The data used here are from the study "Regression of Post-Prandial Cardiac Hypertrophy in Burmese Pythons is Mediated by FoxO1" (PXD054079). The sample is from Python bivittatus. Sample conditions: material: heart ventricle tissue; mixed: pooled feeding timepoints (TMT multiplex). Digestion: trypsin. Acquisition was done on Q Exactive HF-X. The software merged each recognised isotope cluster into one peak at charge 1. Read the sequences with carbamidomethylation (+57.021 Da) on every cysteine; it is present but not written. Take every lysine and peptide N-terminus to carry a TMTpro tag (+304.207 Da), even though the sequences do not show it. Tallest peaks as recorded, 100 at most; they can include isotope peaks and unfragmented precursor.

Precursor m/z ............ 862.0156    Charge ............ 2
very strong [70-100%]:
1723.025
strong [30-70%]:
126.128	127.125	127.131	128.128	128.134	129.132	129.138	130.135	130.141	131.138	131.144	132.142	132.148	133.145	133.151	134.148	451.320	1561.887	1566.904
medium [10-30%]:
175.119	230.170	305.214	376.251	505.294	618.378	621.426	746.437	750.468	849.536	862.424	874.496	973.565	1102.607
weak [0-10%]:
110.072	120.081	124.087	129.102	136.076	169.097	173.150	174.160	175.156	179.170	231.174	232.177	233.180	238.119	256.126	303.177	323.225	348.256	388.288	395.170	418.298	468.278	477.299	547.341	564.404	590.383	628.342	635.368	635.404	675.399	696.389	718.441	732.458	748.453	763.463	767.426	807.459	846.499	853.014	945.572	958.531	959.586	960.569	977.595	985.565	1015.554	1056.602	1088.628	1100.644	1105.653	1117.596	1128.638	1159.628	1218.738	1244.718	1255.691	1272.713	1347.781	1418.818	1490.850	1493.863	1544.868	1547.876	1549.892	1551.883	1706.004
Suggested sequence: AELQQVEGLK
Confidence: 0.99
Modifications: only the fixed ones | Formula: C64[13C]14H133N15[15N]4O23 | Mass error: -0.4 ppm | Share of listed intensity explained: 82% | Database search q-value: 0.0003 | Protein match: RUN and FYVE domain-containing protein 1 (RUFY1, A0A9F2QX68) | Protein positions: 565-574 | Precursor neutral mass: 1722.017 Da
Fragment assignments: 451.32 is y(1) | 564.40 is y(2) | 621.43 is y(3) | 750.47 is y(4) | 849.54 is y(5) | 977.60 is y(6) | 1105.65 is y(7) | 1218.74 is y(8) | 1347.78 is y(9) | 376.25 is b(1) | 505.29 is b(2) | 618.38 is b(3) | 746.44 is b(4) | 874.50 is b(5) | 973.57 is b(6) | 1102.61 is b(7) | 1159.63 is b(8) | 1272.71 is b(9) | 732.46 is y(4)-18 | 959.59 is y(6)-18 | 960.57 is y(6)-17 | 1088.63 is y(7)-17 | 1255.69 is b(9)-17 | 348.26 is a(1) | 477.30 is a(2) | 590.38 is a(3) | 718.44 is a(4) | 846.50 is a(5) | 945.57 is a(6) | 1244.72 is a(9) | 853.01 is precursor-18(2+) | 1723.03 is precursor | 305.21 is whole tag | 126.13 is reporter | 127.13 is reporter | 127.13 is reporter | 128.13 is reporter | 128.13 is reporter | 129.13 is reporter | 129.14 is reporter | 130.14 is reporter | 130.14 is reporter | 131.14 is reporter | 131.14 is reporter | 132.14 is reporter | 132.15 is reporter | 133.15 is reporter | 133.15 is reporter | 134.15 is reporter